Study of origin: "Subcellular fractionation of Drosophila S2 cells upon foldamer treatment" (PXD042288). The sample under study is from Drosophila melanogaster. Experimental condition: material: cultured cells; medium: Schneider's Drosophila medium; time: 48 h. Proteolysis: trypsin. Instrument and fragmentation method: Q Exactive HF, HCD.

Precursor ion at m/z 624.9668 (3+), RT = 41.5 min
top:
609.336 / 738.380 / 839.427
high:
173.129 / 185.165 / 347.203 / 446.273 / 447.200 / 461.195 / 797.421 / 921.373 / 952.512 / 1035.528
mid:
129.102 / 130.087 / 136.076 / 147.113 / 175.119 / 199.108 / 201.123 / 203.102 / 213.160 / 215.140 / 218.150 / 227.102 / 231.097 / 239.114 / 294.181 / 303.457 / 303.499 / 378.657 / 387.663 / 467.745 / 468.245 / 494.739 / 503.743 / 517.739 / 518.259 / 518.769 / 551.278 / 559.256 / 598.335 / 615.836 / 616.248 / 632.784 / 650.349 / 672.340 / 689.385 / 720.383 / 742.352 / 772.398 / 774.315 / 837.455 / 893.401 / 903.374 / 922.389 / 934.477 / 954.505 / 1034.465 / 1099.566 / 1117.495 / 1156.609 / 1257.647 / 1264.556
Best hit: PEHDHTGFLTEYVATR (high)
Mods: none
Share of listed intensity explained: 57%
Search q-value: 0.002
Measured neutral mass: 1871.879 Da
Residues whose order the peaks leave open: P1-E2, H3-H5, A14-T15
Peak labels: 839.43 y7; 609.34 y5; 738.38 y6; 446.27 y4; 347.20 y3; 461.20 b8^2; 952.51 y8; 387.66 b7^2; 1156.61 y10; 559.26 b10-18^2; 199.11 a2; 517.74 b9^2; 136.08 immonium Y; 468.25 y8-17^2; 239.11 int(HT); 774.32 b7; 175.12 y1; 1034.47 b9; 616.25 b5; 1264.56 b11; 227.10 b2; 378.66 b7-18^2; 903.37 b8-18; 1099.57 y9; 231.10 int(TE); 203.10 int(TE-28); 1257.65 y11; 215.14 int(LT); 1117.50 b10-18; 632.78 b11^2